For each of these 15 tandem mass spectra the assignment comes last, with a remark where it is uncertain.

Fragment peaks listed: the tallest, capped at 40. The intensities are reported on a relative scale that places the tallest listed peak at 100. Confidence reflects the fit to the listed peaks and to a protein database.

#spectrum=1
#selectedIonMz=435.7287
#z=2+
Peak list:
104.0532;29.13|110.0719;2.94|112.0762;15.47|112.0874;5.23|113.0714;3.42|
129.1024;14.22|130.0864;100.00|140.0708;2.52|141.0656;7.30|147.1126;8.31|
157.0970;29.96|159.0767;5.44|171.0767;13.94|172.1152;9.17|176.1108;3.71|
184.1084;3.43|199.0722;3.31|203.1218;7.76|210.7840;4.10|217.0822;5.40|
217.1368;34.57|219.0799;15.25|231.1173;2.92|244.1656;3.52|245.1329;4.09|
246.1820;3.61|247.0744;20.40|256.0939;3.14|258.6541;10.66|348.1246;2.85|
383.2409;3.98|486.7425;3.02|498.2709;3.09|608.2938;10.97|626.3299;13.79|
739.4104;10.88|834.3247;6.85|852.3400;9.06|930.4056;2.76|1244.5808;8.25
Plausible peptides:
#1 MLQN(+0.98)HVK	high, 90%
#2 MLQ(+0.98)NHVK	very low, 5%
Backbone bonds with an ion: 6 of 6 | Measured neutral mass: 869.443 Da | Stretches of unproven order: none
Fragment matches, taking the likeliest candidate: 104.05 (M immonium), 110.07 (H immonium), 129.10 (y1-H2O), 130.09 (y1-NH3), 147.11 (y1), 217.14 (a2), 245.13 (b2), 246.18 (y2), 383.24 (y3), 498.27 (y4), 626.33 (y5), 739.41 (y6)

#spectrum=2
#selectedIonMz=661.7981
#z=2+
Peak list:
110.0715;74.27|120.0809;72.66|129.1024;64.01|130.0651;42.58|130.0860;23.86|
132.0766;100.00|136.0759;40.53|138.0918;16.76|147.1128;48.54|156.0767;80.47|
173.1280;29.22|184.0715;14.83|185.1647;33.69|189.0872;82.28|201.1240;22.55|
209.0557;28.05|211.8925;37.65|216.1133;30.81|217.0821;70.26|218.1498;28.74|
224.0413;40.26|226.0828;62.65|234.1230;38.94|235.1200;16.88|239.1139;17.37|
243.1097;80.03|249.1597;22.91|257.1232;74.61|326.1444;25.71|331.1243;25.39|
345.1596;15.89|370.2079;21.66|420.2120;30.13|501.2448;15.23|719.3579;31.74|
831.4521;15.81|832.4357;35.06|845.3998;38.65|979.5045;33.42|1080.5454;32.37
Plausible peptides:
#1 SENFGC[+71.0371]LMITH	high, 90%
Measured neutral mass: 1321.582 Da
Fragment matches: 110.07 (H immonium), 120.08 (F immonium), 156.08 (y1), 189.09 (a2), 217.08 (b2), 239.11 (y2-H2O), 257.12 (y2), 331.12 (b3), 345.16 (int GC[+71.0371]L), 370.21 (y3), 501.24 (y4), 845.40 (y7)

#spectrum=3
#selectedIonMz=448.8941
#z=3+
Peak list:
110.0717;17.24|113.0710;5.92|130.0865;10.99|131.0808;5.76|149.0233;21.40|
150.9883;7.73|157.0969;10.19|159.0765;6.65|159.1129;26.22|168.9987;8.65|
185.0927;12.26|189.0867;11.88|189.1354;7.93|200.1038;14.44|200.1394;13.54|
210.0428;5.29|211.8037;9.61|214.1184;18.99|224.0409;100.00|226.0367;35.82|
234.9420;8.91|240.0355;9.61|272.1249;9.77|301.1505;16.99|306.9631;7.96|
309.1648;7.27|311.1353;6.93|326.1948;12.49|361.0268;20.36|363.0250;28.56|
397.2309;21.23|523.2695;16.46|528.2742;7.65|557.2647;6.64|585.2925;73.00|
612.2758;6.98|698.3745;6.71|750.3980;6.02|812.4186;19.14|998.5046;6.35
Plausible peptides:
#1 SGTTSVNIGMAHR(+14.02)	high, 90%
Backbone bonds with an ion: 8 of 12 | Measured neutral mass: 1343.660 Da | Stretches of unproven order: S1-T4, S5-V6
Fragment matches: 110.07 (H immonium), 189.14 (y1), 301.15 (int SVN), 309.16 (y2-NH3), 326.19 (y2), 397.23 (y3), 528.27 (y4), 585.29 (y5), 698.37 (y6), 812.42 (y7), 998.50 (y9)

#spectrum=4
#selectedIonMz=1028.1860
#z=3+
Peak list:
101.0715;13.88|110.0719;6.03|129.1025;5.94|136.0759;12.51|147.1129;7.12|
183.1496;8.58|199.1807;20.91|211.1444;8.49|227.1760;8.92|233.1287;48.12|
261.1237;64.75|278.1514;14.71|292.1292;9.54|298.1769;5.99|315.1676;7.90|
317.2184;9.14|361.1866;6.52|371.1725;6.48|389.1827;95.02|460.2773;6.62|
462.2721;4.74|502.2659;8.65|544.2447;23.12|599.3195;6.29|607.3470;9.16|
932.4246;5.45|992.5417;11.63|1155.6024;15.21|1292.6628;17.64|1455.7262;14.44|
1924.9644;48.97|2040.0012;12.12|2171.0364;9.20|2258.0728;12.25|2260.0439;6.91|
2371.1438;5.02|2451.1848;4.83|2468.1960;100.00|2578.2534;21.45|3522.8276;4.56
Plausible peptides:
#1 IIPYQPLSMDPAAMVYHYGQTVFE(+14.02)GLK	high, 90%
Backbone bonds with an ion: 15 of 26 | Measured neutral mass: 3081.536 Da | Stretches of unproven order: P3-Q5, P11-V15, G19-V22, G25-L26
Fragment matches: 101.07 (Q immonium), 110.07 (H immonium), 129.10 (y1-H2O), 136.08 (Y immonium), 147.11 (y1), 183.15 (int IP-CO), 199.18 (a2), 211.14 (int IP), 227.18 (b2), 233.13 (int PY-CO), 261.12 (int PY), 292.13 (int YQ), 298.18 (int PLS), 317.22 (y3), 371.17 (int PAAM), 389.18 (int PYQ), 460.28 (y4), 502.27 (int IPYQ), 544.24 (int PLSMD), 599.32 (int PYQPL), 607.35 (y5), 992.54 (y9), 1155.60 (y10), 1292.66 (y11), 1455.73 (y12), 1924.96 (y17), 2040.00 (y18), 2171.04 (y19), 2258.07 (y20), 2371.14 (y21), 2451.18 (y22-NH3), 2468.20 (y22), 2578.25 (y23-H2O)

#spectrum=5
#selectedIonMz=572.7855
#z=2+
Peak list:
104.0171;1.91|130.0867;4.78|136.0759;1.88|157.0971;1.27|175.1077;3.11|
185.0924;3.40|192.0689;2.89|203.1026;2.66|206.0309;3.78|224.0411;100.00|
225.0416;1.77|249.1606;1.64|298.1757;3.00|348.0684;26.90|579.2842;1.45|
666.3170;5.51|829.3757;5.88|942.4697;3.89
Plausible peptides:
#1 TTLYSFE(+14.02)NR	moderate, 80%
#2 TTLYSFENR(+14.02)	very low, 5%
Measured neutral mass: 1143.556 Da
Fragment matches, taking the likeliest candidate: 136.08 (Y immonium), 175.11 (a2), 185.09 (b2-H2O), 203.10 (b2), 298.18 (b3-H2O), 579.28 (y4), 666.32 (y5), 829.38 (y6), 942.47 (y7)

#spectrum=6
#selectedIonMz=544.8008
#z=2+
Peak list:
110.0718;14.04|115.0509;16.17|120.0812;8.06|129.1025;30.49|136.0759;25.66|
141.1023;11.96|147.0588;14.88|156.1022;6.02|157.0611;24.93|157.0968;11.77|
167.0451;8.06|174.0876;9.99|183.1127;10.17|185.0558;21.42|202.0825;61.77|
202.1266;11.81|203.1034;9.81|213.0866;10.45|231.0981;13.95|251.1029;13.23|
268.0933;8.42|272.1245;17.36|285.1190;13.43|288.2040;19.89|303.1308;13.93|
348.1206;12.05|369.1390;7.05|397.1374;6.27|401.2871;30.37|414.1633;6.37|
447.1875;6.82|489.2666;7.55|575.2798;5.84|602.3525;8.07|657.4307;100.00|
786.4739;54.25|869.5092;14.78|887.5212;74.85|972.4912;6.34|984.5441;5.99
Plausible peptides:
#1 SNTELE(+14.02)LLR	high, 90%
Backbone bonds with an ion: 5 of 8 | Measured neutral mass: 1087.587 Da | Stretches of unproven order: S1-N2, L5-E6, L8-R9
Fragment matches: 174.09 (a2), 185.06 (b2-NH3), 202.08 (b2), 203.10 (int TE-CO), 213.09 (int TE-H2O), 231.10 (int TE), 285.12 (b3-H2O), 288.20 (y2), 303.13 (b3), 401.29 (y3), 414.16 (b4-H2O), 657.43 (y5), 786.47 (y6), 869.51 (y7-H2O), 887.52 (y7), 984.54 (y8-NH3)

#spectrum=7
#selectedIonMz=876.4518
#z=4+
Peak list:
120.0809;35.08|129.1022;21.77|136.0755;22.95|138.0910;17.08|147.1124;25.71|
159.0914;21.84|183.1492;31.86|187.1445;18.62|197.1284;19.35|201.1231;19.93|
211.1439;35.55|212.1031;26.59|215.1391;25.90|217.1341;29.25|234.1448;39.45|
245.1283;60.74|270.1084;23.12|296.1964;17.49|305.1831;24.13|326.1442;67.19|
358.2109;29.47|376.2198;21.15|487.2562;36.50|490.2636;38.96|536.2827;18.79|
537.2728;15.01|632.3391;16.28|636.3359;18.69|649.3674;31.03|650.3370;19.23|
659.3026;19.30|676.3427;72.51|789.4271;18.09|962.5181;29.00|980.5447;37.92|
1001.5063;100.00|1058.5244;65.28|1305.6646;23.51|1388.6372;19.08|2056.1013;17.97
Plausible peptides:
#1 ITVSN(-17.03)GVLNVPNNPIIPFIEGDGTGPDIWNAASK	very low, 35%
Measured neutral mass: 3501.778 Da
Fragment matches: 120.08 (F immonium), 129.10 (y1-H2O), 147.11 (y1), 159.09 (W immonium), 183.15 (int PI-CO), 187.14 (a2), 197.13 (b2-H2O), 201.12 (int TV), 211.14 (int PI), 212.10 (int PN), 215.14 (b2), 217.13 (int PF-CO), 234.14 (y2), 245.13 (int PF), 270.11 (int GPD), 296.20 (b3-H2O), 305.18 (y3), 326.14 (int PNN), 358.21 (y4-H2O), 376.22 (y4), 487.26 (int PFIE), 490.26 (y5), 536.28 (int PNNPI), 537.27 (b6-H2O), 636.34 (b7-H2O), 649.37 (int PNNPII), 659.30 (int PFIEGD), 676.34 (y6), 789.43 (y7), 962.52 (b10-H2O), 980.54 (b10), 1001.51 (y9), 1058.52 (y10), 1305.66 (b13), 1388.64 (y14)

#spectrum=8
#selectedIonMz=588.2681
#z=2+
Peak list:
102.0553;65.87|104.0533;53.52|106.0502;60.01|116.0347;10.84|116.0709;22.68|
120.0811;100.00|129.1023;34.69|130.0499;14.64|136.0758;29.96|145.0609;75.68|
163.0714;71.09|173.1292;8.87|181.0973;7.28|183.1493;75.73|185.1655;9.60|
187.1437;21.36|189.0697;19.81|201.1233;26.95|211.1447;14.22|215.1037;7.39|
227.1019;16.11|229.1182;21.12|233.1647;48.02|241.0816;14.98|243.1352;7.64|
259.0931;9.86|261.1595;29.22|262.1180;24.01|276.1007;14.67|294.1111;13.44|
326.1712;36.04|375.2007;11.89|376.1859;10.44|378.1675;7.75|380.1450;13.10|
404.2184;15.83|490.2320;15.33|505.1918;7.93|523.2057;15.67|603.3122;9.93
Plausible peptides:
#1 FLE(+14.02)TYDVMGS	high, 85%
Backbone bonds with an ion: 5 of 9 | Measured neutral mass: 1174.522 Da | Stretches of unproven order: F1-L2, T4-V7
Fragment matches: 104.05 (M immonium), 106.05 (y1), 120.08 (F immonium), 136.08 (Y immonium), 145.06 (y2-H2O), 163.07 (y2), 189.07 (int MG), 215.10 (int DV), 233.16 (a2), 261.16 (b2), 276.10 (y3-H2O), 294.11 (y3), 378.17 (int YDV), 380.15 (int TYD), 404.22 (b3), 523.21 (int E(+14.02)TYD)

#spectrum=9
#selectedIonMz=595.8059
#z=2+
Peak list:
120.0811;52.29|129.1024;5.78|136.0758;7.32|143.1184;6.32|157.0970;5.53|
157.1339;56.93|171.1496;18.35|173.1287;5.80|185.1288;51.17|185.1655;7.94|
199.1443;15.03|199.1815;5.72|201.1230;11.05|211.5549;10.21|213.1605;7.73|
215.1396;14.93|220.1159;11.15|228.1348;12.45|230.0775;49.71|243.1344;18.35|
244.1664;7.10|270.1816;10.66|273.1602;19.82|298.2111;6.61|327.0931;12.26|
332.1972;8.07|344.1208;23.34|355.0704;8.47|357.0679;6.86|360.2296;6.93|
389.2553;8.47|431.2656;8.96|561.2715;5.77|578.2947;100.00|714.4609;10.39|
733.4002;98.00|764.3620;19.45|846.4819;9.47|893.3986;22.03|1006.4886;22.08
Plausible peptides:
#1 ALLEADPE(+14.02)YR	very low, 35%
Measured neutral mass: 1189.597 Da
Fragment matches: 136.08 (Y immonium), 157.13 (a2), 185.13 (b2), 298.21 (b3), 561.27 (y4-NH3), 578.29 (y4), 764.36 (y6), 893.40 (y7), 1006.49 (y8)

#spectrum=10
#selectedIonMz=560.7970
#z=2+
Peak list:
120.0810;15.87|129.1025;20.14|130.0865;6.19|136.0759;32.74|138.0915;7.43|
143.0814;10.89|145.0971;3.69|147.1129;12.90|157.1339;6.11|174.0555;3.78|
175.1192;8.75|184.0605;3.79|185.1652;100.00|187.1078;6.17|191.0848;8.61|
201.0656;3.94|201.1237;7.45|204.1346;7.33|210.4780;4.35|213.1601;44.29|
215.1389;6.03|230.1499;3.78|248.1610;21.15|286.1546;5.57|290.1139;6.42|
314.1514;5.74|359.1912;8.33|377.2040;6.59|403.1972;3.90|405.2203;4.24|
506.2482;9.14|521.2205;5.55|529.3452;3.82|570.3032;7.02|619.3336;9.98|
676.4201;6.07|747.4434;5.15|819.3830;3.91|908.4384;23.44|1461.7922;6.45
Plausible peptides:
#1 VIAW(+31.99)LEETK	high, 90%
Backbone bonds with an ion: 6 of 8 | Measured neutral mass: 1119.579 Da | Stretches of unproven order: V1-I2, A3-W4
Fragment matches: 129.10 (y1-H2O), 130.09 (y1-NH3), 147.11 (y1), 185.17 (a2), 213.16 (b2), 230.15 (y2-H2O), 248.16 (y2), 290.11 (int AW(+31.99)), 359.19 (y3-H2O), 377.20 (y3), 403.20 (int IAW(+31.99)), 506.25 (y4), 619.33 (y5), 819.38 (y6-H2O), 908.44 (y7)

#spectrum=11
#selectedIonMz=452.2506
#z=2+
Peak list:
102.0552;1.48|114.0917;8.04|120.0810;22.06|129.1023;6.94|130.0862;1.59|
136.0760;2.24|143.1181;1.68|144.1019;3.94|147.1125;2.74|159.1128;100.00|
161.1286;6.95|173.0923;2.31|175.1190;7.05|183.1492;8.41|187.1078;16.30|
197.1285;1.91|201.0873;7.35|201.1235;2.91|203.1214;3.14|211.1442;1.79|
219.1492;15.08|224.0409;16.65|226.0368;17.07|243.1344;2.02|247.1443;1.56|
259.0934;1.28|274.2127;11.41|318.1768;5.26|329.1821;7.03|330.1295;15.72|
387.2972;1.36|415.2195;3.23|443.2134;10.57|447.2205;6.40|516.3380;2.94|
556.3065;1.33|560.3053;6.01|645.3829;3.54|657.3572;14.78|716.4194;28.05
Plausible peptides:
#1 FVPIEE(+14.02)R	high, 85%
Backbone bonds with an ion: 5 of 6 | Measured neutral mass: 902.487 Da | Stretches of unproven order: F1-V2
Fragment matches: 102.06 (E immonium), 120.08 (F immonium), 175.12 (y1), 219.15 (a2), 247.14 (b2), 318.18 (y2), 329.18 (y5++), 447.22 (y3), 560.31 (y4), 657.36 (y5)

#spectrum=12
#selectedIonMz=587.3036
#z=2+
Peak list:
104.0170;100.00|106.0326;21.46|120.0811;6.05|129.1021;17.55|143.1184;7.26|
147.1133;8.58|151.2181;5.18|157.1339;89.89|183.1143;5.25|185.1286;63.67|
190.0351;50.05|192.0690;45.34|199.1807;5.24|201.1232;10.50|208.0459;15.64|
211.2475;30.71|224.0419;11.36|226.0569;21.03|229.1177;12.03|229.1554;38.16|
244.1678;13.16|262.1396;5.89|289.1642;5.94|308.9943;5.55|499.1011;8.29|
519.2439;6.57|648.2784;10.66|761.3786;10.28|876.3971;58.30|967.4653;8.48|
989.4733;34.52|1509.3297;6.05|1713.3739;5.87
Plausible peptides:
#1 ALIDIENE(+14.02)DK	moderate, 80%
Measured neutral mass: 1172.593 Da
Fragment matches: 129.10 (y1-H2O), 147.11 (y1), 157.13 (a2), 185.13 (b2), 262.14 (y2), 519.24 (y4), 648.28 (y5), 761.38 (y6), 876.40 (y7), 989.47 (y8)

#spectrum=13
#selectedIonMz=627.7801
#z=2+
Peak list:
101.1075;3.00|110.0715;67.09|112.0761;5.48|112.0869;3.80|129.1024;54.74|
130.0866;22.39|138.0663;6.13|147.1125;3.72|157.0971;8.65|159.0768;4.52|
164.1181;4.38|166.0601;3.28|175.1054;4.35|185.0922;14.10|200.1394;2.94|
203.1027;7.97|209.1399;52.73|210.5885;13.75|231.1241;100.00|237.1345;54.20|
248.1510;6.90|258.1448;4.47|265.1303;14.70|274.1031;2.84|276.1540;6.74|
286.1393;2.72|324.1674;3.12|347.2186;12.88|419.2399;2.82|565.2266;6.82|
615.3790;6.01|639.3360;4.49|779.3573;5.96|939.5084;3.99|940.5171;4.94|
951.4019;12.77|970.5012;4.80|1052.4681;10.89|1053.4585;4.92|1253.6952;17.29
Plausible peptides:
#1 TTTGDTLC[+71.0371]DEK	high, 90%
Measured neutral mass: 1253.546 Da
Fragment matches: 101.11 (K immonium), 129.10 (y1-H2O), 130.09 (y1-NH3), 147.11 (y1), 175.11 (a2), 185.09 (b2-H2O), 203.10 (b2), 258.14 (y2-H2O), 276.15 (y2), 286.14 (b3-H2O), 565.23 (y4), 779.36 (y6), 951.40 (y8)

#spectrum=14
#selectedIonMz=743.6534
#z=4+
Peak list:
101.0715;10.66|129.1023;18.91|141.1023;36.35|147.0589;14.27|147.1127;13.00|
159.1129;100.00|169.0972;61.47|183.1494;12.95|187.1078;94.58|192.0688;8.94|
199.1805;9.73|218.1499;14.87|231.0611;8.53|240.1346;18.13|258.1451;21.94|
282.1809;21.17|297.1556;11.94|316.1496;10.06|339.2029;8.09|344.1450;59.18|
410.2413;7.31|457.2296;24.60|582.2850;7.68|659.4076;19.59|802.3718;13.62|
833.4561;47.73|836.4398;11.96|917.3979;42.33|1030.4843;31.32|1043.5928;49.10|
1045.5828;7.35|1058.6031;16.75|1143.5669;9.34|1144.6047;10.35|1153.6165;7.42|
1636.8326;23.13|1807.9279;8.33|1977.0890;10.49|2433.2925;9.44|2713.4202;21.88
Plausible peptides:
#1 SVAPALGAGN[+0.9840]GVVLKPHEETPIC[+71.0371]GGTLIAK	moderate, 75%
Measured neutral mass: 2970.584 Da
Fragment matches: 129.10 (y1-H2O), 147.11 (y1), 159.11 (a2), 169.10 (b2-H2O), 187.11 (b2), 218.15 (y2), 240.13 (b3-H2O), 258.15 (b3), 282.18 (int PAL), 339.20 (int VAPA), 410.24 (int PALGA), 659.41 (y7), 833.46 (y8), 1043.59 (y10), 1144.60 (y22-NH3++), 1636.83 (y15), 1977.09 (y18), 2433.29 (y24)

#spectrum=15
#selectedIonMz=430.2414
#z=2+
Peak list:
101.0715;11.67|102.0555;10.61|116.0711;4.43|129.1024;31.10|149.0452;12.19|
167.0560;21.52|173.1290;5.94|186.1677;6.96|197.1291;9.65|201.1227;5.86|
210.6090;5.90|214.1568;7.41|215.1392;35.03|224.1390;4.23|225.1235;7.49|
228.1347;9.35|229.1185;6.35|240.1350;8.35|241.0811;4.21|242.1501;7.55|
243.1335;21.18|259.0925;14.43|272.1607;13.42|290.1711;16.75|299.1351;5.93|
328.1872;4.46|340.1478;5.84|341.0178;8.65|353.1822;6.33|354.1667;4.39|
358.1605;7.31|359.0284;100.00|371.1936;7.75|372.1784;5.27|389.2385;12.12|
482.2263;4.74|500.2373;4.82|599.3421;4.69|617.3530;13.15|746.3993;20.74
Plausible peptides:
#1 IEEVVE(+14.02)K	high, 90%
Backbone bonds with an ion: 5 of 6 | Measured neutral mass: 858.468 Da | Stretches of unproven order: E6-K7
Fragment matches: 102.06 (E immonium), 129.10 (y1-H2O), 215.14 (a2), 225.12 (b2-H2O), 243.13 (b2), 272.16 (y2-H2O), 290.17 (y2), 328.19 (int EVV), 354.17 (b3-H2O), 358.16 (int EEV), 372.18 (b3), 389.24 (y3), 599.34 (y5-H2O), 617.35 (y5), 746.40 (y6)

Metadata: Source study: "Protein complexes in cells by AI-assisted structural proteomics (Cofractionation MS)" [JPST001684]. Sample organism: Bacillus subtilis subsp. subtilis str. 168. The proteins were cleaved with trypsin. The instrument in this experiment was Q Exactive.